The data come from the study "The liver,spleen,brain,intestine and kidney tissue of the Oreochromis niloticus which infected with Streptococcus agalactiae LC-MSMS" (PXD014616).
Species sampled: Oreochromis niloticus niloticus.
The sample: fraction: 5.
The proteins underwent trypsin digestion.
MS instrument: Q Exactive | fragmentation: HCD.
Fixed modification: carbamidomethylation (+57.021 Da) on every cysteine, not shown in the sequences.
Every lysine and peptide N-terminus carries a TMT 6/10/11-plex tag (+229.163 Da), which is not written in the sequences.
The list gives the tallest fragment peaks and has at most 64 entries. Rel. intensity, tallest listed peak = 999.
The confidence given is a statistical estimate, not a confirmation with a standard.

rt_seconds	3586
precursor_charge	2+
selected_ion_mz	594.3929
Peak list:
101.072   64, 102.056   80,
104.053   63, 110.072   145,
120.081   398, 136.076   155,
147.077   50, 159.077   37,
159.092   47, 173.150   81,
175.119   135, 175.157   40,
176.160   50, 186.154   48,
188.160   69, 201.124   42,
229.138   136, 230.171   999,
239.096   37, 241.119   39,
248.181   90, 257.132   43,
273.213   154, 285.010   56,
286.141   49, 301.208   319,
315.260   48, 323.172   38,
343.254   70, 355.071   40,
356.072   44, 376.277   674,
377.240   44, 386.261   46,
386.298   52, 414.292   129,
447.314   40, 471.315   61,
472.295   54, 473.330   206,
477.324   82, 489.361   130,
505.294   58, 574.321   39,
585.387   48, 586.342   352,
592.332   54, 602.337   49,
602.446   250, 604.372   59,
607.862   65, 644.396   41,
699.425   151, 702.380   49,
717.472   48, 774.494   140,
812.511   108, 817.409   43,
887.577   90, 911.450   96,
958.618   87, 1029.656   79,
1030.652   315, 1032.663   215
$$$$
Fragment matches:
y1 376.277
y2 489.361
y3 602.446
y4 717.472
y5 774.494
y6 887.577
b1 301.208
b2 414.292
b3 471.315
b4 586.342
b5 699.425
b6 812.511
a1 273.213
a2 386.298
p-H2O++ 585.387
internal-LGD 286.141
whole tag 230.171
Candidate: ALGDLIK
Confidence: tentative, 50%
Alternatives: ALGDLLK, tentative, 50%
The I/L forms fit the peaks equally well.